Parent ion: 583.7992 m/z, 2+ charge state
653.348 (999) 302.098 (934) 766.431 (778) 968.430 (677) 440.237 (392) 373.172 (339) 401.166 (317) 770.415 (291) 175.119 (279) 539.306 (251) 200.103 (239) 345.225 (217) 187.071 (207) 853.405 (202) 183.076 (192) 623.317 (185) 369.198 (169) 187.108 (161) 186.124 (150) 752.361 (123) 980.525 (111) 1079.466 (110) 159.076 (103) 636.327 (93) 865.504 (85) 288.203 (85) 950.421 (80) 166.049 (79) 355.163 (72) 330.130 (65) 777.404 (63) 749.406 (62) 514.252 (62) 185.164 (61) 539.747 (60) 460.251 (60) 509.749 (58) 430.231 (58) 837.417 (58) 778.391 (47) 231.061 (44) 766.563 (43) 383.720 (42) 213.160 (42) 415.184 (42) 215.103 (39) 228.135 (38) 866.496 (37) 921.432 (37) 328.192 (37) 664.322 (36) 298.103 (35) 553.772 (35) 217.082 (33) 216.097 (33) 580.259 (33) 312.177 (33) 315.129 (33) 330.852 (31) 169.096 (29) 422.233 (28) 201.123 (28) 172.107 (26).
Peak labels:
ion	m/z
y1	175.119
y2	312.177
y3	369.198
y4	440.237
y5	539.306
y6	653.348
y7	766.431
y7(2+)	383.720
y8	865.504
y9	980.525
b2	187.071
b3	302.098
b4	401.166
b5	514.252
y6-17	636.327
y7-17	749.406
b9-18	837.417
a2	159.076
a4	373.172
int. VI-28	185.164
int. DV-28	187.108
int. VI	213.160
int. DV	215.103
int. IN	228.135
int. DD	231.061
int. DDV	330.130
Putative IDs:
1. ADDVINVAGHR, 99%
PTMs: none; Monoisotopic mass: 1165.5840 Da; Mass error: -0.1 ppm; Intensity explained: 61%; Bonds covered: 9 of 10; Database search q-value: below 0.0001; Organism: Aquifex aeolicus

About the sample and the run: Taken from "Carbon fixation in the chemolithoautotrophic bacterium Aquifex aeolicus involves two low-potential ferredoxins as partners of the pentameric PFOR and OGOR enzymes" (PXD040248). Source organism: Aquifex aeolicus. Digestion protease: trypsin. Instrument: Q Exactive (fragmentation by HCD).